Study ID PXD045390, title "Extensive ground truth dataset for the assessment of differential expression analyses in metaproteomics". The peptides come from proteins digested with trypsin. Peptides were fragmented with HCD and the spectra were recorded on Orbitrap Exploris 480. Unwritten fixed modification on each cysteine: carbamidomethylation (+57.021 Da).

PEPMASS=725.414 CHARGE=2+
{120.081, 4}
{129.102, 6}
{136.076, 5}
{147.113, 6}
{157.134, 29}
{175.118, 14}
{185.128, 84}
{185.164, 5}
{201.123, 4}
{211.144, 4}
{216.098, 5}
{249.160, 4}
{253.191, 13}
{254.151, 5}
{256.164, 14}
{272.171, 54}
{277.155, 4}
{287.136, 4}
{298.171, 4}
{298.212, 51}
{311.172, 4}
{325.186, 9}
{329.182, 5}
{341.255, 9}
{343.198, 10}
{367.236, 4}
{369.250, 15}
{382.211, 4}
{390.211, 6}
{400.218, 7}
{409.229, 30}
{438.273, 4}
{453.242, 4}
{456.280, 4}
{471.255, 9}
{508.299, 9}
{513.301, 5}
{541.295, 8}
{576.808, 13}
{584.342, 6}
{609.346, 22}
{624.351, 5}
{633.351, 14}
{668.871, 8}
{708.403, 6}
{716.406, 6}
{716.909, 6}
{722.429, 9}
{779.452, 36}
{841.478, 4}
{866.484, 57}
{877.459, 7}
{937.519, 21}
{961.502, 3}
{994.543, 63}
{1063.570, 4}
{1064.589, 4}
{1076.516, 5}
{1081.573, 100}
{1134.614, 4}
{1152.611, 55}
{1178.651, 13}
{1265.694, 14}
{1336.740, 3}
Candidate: IALASGASGLTVHPR
Posterior probability: 50%
Other candidates: LALASGASGLTVHPR (50%)
The sequence fits with Ile and with Leu.
Neutral mass: 1448.813 Da
Identified fragments under the best match:
- 175.12: y1
- 272.17: y2
- 409.23: y3
- 508.30: y4
- 609.35: y5
- 722.43: y6
- 779.45: y7
- 866.48: y8
- 937.52: y9
- 994.54: y10
- 1081.57: y11
- 541.30: y11(2+)
- 1152.61: y12
- 576.81: y12(2+)
- 1265.69: y13
- 633.35: y13(2+)
- 1336.74: y14
- 668.87: y14(2+)
- 185.13: b2
- 298.21: b3
- 369.25: b4
- 456.28: b5
- 513.30: b6
- 584.34: b7
- 841.48: b10
- 1178.65: b13
- 1063.57: y11-18
- 624.35: y13-18(2+)
- 438.27: b5-18
- 157.13: a2
- 341.26: a4
- 716.41: precursor-18(2+)
- 201.12: int. TV
- 216.10: int. ASG
- 256.16: int. ALA
- 287.14: int. ASGA
- 329.18: int. LASG
- 343.20: int. ALAS
- 716.91: precursor-18(2+)+i